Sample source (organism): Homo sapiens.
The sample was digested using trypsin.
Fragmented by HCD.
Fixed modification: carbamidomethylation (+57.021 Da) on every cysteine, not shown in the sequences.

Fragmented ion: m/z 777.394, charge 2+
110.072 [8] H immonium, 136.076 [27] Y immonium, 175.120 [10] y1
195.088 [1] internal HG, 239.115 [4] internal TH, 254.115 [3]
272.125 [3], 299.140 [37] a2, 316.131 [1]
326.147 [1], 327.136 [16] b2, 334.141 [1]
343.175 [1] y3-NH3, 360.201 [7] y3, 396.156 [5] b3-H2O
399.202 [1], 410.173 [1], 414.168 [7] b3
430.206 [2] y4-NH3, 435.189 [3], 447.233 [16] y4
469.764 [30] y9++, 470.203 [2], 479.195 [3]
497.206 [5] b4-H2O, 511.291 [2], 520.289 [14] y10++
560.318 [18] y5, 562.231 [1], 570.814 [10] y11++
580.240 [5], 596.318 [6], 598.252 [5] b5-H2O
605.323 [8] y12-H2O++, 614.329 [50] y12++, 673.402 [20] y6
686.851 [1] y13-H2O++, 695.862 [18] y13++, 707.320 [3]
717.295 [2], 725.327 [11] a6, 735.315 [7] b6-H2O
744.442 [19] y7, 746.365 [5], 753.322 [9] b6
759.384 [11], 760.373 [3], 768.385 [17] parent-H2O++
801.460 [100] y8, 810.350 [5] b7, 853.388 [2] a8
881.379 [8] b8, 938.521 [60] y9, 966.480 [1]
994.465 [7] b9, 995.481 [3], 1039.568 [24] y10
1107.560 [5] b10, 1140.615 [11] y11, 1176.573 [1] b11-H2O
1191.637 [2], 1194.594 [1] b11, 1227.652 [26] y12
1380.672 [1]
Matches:
1) YYSTTHGALLSGQR, probability 0.99
Mods: none
Formula: C68H104N20O22
Theoretical neutral mass: 1552.7634 Da
Backbone bonds with an ion: 12 of 13
Source protein: Spermine oxidase (SMOX, Q9NWM0)
Protein's organism: Homo sapiens
Order not fixed by the main ion series: G12-Q13